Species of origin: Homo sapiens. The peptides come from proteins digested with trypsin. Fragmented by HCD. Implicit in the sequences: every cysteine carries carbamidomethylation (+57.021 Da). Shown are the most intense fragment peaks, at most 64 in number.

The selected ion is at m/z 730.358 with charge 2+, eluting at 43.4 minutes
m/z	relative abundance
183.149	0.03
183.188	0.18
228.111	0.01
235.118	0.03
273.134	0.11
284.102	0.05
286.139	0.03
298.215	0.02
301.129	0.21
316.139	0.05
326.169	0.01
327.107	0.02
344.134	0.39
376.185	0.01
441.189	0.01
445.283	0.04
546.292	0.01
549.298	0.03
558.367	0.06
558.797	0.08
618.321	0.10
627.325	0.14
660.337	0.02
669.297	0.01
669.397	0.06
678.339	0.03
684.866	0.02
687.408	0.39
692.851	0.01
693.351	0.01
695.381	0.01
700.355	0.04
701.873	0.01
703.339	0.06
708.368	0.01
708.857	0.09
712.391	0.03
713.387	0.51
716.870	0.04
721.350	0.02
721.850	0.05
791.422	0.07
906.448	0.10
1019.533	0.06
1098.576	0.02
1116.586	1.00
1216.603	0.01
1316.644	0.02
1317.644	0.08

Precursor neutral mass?
It is 1458.701 Da, since (m/z − 1.00728) × 2 gives that value.

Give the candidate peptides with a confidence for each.
[+43.0058]-YHPIDIETSVSR
Confidence: almost certain
Lower-ranked matches: -

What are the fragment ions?
* 235.118 = int HP
* 316.139 = a(2)+
* 326.169 = int PID
* 344.134 = b(2)+
* 441.189 = b(3)+
* 549.298 = y(5)+
* 558.797 = y(10)++
* 618.321 = y(11)-H2O++
* 627.325 = y(11)++
* 669.297 = b(5)+
* 678.339 = y(6)+
* 721.350 = parent-H2O++
* 721.850 = parent-NH3++
* 791.422 = y(7)+
* 906.448 = y(8)+
* 1019.533 = y(9)+
* 1098.576 = y(10)-H2O+
* 1116.586 = y(10)+